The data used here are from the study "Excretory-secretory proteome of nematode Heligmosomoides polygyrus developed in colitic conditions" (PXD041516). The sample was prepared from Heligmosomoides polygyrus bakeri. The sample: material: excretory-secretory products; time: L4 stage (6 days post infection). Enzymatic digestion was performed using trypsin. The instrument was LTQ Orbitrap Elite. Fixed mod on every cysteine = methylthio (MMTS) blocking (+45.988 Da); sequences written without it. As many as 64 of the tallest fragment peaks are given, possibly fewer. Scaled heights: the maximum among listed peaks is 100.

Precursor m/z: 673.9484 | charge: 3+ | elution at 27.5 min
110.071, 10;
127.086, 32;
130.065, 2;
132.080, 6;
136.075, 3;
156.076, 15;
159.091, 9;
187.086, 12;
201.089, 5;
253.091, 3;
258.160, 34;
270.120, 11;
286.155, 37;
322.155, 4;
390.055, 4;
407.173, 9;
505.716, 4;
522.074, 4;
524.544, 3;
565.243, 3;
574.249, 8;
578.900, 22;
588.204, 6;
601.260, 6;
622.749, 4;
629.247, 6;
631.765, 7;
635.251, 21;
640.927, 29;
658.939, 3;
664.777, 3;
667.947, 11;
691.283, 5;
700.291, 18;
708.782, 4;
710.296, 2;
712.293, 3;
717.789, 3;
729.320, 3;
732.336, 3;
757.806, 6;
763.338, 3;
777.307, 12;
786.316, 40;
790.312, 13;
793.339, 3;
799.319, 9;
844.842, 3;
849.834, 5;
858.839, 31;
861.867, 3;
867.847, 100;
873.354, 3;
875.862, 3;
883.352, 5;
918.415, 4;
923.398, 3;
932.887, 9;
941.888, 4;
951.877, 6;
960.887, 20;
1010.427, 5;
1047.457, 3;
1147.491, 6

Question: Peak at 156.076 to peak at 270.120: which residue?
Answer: The peaks are 114.044 apart, matching asparagine (N) with residue mass 114.043.

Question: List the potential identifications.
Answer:
1. VWYGDHDHSGHQGHHNH [99%]

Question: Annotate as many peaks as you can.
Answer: {"110.071": "immonium H", "136.075": "immonium Y", "156.076": "y1", "159.091": "immonium W", "253.091": "y2-NH3", "258.160": "a2", "270.120": "y2", "286.155": "b2", "407.173": "internal WYG", "524.544": "y14(3+)", "565.243": "y10-H2O(2+)", "574.249": "y10(2+)", "578.900": "y15(3+)", "601.260": "y5", "631.765": "y11(2+)", "640.927": "y16(3+)", "667.947": "p-H2O(3+)", "691.283": "y12-H2O(2+)", "700.291": "y12(2+)", "710.296": "b12(2+)", "712.293": "y6-NH3", "729.320": "y6", "757.806": "y13(2+)", "777.307": "y14-H2O(2+)", "786.316": "y14(2+)", "858.839": "y15-H2O(2+)", "867.847": "y15(2+)", "873.354": "b7", "875.862": "b15(2+)", "923.398": "y8", "932.887": "b16(2+)", "951.877": "y16-H2O(2+)", "960.887": "y16(2+)", "1010.427": "p(2+)", "1147.491": "y10"}